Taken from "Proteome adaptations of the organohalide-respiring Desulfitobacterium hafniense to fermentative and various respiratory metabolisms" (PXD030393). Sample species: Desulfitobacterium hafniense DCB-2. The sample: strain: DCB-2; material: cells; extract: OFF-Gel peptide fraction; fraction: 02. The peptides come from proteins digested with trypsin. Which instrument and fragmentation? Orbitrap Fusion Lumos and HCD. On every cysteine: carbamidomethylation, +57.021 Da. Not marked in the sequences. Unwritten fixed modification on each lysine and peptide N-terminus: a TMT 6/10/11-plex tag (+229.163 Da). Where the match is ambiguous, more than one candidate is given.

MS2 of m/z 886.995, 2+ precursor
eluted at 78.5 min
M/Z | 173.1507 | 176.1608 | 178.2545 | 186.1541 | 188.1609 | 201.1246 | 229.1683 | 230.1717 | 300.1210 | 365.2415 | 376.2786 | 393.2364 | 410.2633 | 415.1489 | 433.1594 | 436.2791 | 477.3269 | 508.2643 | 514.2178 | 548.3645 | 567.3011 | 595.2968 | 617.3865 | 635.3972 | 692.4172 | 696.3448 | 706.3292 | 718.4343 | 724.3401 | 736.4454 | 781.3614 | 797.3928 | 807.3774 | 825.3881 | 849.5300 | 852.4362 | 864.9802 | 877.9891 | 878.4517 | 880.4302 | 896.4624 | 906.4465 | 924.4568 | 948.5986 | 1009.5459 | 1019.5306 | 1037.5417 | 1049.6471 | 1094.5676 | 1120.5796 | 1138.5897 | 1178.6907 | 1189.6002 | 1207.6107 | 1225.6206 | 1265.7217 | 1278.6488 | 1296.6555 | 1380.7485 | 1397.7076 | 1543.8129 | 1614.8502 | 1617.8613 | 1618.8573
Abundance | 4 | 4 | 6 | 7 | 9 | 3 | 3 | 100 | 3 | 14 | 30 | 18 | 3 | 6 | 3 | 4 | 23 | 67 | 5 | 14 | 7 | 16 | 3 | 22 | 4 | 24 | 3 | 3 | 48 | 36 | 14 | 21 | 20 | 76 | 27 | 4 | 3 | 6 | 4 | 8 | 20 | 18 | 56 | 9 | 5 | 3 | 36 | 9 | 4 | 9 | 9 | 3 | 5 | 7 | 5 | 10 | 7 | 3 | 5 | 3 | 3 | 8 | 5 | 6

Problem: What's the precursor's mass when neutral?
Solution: 1771.975 Da, found by subtracting 1.00728 from the m/z and multiplying the difference by 2.

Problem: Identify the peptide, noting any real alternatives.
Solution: YDSETVITSATK - confident

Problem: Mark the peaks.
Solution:
m/z 201.12: internal TV
m/z 230.17: intact tag
m/z 365.24: a1
m/z 376.28: y1
m/z 393.24: b1
m/z 433.16: internal DSET
m/z 477.33: y2
m/z 508.26: b2
m/z 548.36: y3
m/z 567.30: a3
m/z 595.30: b3
m/z 617.39: y4-H2O
m/z 635.40: y4
m/z 696.34: a4
m/z 706.33: b4-H2O
m/z 718.43: y5-H2O
m/z 724.34: b4
m/z 736.45: y5
m/z 797.39: a5
m/z 807.38: b5-H2O
m/z 825.39: b5
m/z 849.53: y6
m/z 877.99: precursor-H2O++
m/z 896.46: a6
m/z 906.45: b6-H2O
m/z 924.46: b6
m/z 948.60: y7
m/z 1009.55: a7
m/z 1019.53: b7-H2O
m/z 1037.54: b7
m/z 1049.65: y8
m/z 1120.58: b8-H2O
m/z 1138.59: b8
m/z 1178.69: y9
m/z 1207.61: b9-H2O
m/z 1225.62: b9
m/z 1265.72: y10
m/z 1278.65: b10-H2O
m/z 1296.66: b10
m/z 1380.75: y11
m/z 1397.71: b11

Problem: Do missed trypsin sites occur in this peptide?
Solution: None were missed.

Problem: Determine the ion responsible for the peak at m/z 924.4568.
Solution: Peak m/z 924.4568 -> b6: the first 6 residues (YDSETV), charge 1+.